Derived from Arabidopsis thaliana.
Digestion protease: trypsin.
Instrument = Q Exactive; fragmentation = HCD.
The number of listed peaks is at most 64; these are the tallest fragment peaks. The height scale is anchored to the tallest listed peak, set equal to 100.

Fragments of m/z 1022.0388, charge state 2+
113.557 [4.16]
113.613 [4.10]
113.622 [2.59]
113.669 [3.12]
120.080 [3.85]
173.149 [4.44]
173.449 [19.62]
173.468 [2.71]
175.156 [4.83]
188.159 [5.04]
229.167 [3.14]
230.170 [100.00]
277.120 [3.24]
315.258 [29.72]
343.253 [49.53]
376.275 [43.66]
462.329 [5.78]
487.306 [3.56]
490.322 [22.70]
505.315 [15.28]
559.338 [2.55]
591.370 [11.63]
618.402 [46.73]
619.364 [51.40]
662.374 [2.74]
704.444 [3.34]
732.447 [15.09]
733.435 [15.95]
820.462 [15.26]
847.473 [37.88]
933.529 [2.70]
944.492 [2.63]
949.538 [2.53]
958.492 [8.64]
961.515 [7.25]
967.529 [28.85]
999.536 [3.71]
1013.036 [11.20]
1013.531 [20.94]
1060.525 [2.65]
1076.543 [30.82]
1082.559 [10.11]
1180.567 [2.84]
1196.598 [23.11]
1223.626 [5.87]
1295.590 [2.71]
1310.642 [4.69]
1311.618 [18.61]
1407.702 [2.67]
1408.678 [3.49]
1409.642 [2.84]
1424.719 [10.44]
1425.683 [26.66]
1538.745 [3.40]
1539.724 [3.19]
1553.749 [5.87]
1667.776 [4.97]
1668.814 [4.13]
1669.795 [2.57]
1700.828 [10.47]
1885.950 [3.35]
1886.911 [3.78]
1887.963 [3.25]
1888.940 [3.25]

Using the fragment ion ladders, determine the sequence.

Converting the precursor at m/z 1022.0388 (2+) to neutral mass gives 2042.063 Da.

y series, C-terminal residue first, counted from water plus a proton (19.018):
y1 376.275: +357.257 = K(+229.16)
y2 505.315: +129.040 = E
y3 618.402: +113.087 = L/I
y4 733.435: +115.033 = D
y5 820.462: +87.027 = S
y6 967.529: +147.067 = F
y7 1082.559: +115.030 = D
y8 1196.598: +114.039 = N
y9 1311.618: +115.020 = D
y10 1424.719: +113.101 = L/I
y11 1553.749: +129.030 = E
y12 1700.828: +147.079 = F
Gap between the last y ion and the whole peptide (MH+): 342.24 = L/I with the terminal +229.16

b ions, from the N-terminus, starting at a proton (1.007):
b1 343.253: +342.246 = L/I with the terminal +229.16
b2 490.322: +147.069 = F
b3 619.364: +129.042 = E
b4 732.447: +113.083 = L/I
b5 847.473: +115.026 = D
b6 961.515: +114.042 = N
b7 1076.543: +115.028 = D
b8 1223.626: +147.083 = F
b9 1310.642: +87.016 = S
b10 1425.683: +115.041 = D
What remains between the final b ion and the whole peptide (MH+, less water)? 599.38 = unidentified residues

Spectrum assigned to (+229.16)-IFEIDNDFSDLEK(+229.16) (calc. 2042.061 Da). The mass differences alone cannot distinguish L from I.

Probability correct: 99%
Fragment ions: imm(F) at 120.080 | whole tag at 230.170 | int(FE) at 277.120 | a1 at 315.258 | b1 at 343.253 | y1 at 376.275 | a2 at 462.329 | y2-H2O at 487.306 | b2 at 490.322 | y2 at 505.315 | a3 at 591.370 | y3 at 618.402 | b3 at 619.364 | b4 at 732.447 | y4 at 733.435 | y5 at 820.462 | b5 at 847.473 | b6-NH3 at 944.492 | b6 at 961.515 | y6 at 967.529 | prec-H2O++ at 1013.036 | prec-NH3++ at 1013.531 | b7 at 1076.543 | y7 at 1082.559 | y8 at 1196.598 | b8 at 1223.626 | b9 at 1310.642 | y9 at 1311.618 | y10 at 1424.719 | b10 at 1425.683 | b11 at 1538.745 | y11 at 1553.749 | b12 at 1667.776 | y12 at 1700.828